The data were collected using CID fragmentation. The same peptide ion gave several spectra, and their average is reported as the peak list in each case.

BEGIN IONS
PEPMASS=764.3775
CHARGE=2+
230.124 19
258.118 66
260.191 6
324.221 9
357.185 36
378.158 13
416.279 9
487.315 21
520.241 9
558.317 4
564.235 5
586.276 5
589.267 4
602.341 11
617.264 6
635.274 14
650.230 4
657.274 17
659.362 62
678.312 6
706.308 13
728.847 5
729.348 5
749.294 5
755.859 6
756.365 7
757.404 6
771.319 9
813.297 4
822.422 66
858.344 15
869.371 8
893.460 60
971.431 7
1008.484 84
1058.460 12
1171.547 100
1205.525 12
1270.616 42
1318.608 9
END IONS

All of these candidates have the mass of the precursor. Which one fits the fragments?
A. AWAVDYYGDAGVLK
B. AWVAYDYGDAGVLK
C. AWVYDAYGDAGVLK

C. Matching b and y ions: 11 for A, 14 for B and 18 for C.

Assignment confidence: 0.99
Ion assignments: 260.191 y2 | 416.279 y4 | 487.315 y5 | 602.341 y6 | 659.362 y7 | 822.422 y8 | 893.460 y9 | 1008.484 y10 | 1171.547 y11 | 586.276 y11 2+ | 1270.616 y12 | 728.847 y13 2+ | 258.118 b2 | 357.185 b3 | 520.241 b4 | 635.274 b5 | 706.308 b6 | 869.371 b7 | 617.264 b5-H2O | 230.124 a2 | 678.312 a6 | 755.859 p-NH3 2+ | 378.158 internal VYD | 564.235 internal WVYD | 729.348 y13 2+ isotope | 756.365 p-NH3 2+ isotope